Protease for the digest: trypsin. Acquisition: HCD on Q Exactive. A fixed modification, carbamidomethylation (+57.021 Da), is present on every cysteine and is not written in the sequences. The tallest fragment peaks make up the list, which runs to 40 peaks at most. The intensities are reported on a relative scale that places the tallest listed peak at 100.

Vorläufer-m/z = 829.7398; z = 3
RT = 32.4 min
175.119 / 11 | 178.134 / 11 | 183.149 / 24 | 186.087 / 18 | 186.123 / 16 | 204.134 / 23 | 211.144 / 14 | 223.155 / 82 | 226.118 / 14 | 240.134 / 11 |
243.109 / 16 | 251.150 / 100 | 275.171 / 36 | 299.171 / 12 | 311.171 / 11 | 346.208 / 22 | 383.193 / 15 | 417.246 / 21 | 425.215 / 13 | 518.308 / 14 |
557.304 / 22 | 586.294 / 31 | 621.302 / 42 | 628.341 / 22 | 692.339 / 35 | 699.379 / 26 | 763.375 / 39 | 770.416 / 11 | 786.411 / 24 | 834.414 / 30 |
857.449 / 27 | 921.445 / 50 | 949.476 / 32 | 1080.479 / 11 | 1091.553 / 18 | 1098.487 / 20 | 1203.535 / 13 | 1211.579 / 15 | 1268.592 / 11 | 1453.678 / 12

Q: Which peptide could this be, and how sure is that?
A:
1. HIPGIDM[Oxidation]SSGSLGQGLSAAAGM[Oxidation]AAAGK (confidence 0.99)

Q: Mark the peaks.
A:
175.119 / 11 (unassigned) | 178.134 / 11 (unassigned) | 183.149 / 24 (int IP-CO) | 186.087 / 18 (int GQ) | 186.123 / 16 (y2-H2O) | 204.134 / 23 (y2) | 211.144 / 14 (int IP) | 223.155 / 82 (a2) | 226.118 / 14 (unassigned) | 240.134 / 11 (unassigned) |
243.109 / 16 (int GQG) | 251.150 / 100 (b2) | 275.171 / 36 (y3) | 299.171 / 12 (int LGQ) | 311.171 / 11 (unassigned) | 346.208 / 22 (y4) | 383.193 / 15 (int PGID) | 417.246 / 21 (y5) | 425.215 / 13 (unassigned) | 518.308 / 14 (b5) |
557.304 / 22 (y7-CH4SO) | 586.294 / 31 (unassigned) | 621.302 / 42 (y7) | 628.341 / 22 (y8-CH4SO) | 692.339 / 35 (y8) | 699.379 / 26 (y9-CH4SO) | 763.375 / 39 (y9) | 770.416 / 11 (y10-CH4SO) | 786.411 / 24 (unassigned) | 834.414 / 30 (y10) |
857.449 / 27 (y11-CH4SO) | 921.445 / 50 (y11) | 949.476 / 32 (unassigned) | 1080.479 / 11 (b11-H2O) | 1091.553 / 18 (y13) | 1098.487 / 20 (b11) | 1203.535 / 13 (unassigned) | 1211.579 / 15 (b12) | 1268.592 / 11 (b13) | 1453.678 / 12 (b15)

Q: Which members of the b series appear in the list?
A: b2, b5, b11, b12, b13 and b15.